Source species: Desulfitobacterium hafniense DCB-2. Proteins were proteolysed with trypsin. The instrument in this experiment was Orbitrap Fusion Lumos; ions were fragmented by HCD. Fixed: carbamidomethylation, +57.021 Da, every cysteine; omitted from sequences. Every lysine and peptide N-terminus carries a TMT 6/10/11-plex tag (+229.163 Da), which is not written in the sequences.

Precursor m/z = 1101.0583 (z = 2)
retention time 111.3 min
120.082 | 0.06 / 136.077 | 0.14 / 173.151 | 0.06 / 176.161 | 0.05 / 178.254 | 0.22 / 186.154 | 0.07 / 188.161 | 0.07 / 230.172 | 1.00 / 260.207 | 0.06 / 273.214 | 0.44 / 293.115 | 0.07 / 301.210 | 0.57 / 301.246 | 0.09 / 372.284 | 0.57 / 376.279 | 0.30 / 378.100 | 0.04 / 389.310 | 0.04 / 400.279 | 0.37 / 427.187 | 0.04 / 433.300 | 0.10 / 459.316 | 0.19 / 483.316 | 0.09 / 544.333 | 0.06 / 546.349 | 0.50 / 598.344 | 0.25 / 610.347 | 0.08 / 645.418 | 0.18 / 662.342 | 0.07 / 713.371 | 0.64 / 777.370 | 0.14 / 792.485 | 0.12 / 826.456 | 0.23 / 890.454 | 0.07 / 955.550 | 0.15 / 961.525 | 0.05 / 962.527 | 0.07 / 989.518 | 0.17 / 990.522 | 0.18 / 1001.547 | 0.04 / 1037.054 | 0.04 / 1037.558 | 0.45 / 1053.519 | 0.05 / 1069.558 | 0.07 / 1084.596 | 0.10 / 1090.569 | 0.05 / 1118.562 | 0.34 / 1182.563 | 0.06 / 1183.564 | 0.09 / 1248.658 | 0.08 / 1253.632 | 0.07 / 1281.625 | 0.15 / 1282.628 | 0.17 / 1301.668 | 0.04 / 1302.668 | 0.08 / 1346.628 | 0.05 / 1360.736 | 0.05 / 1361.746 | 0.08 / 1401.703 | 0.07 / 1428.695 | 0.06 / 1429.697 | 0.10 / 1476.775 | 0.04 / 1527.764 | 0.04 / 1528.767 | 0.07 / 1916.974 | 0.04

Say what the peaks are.
  376.279 y_1
  610.347 y_3
  301.210 b_1
  400.279 b_2
  662.342 b_4
  777.370 b_5
  890.454 b_6
  1053.519 b_7
  1182.563 b_8
  459.316 y_2-CH4SO
  546.349 y_3-CH4SO
  645.418 y_4-CH4SO
  792.485 y_5-CH4SO
  955.550 y_6-CH4SO
  1001.547 y_6-H2O
  1084.596 y_7-CH4SO
  1360.736 y_9-CH4SO
  483.316 b_3-CH4SO
  598.344 b_4-CH4SO
  713.371 b_5-CH4SO
  826.456 b_6-CH4SO
  989.518 b_7-CH4SO
  1118.562 b_8-CH4SO
  1281.625 b_9-CH4SO
  1428.695 b_10-CH4SO
  1527.764 b_11-CH4SO
  273.214 a_1
  372.284 a_2
  378.100 int M[+15.9949]DD
  120.082 F immonium
  136.077 Y immonium
  230.172 tag ion
  990.522 b_7-CH4SO 13C
  1282.628 b_9-CH4SO 13C
  1361.746 y_9-CH4SO 13C
  1528.767 b_11-CH4SO 13C

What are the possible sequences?
AVM[+15.9949]DDLYEYFVSM[+15.9949]K
Reliability: confident, 99%

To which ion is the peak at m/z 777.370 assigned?
The ion b_5 accounts for m/z 777.370: the first 5 residues (AVMDD), charge 1+.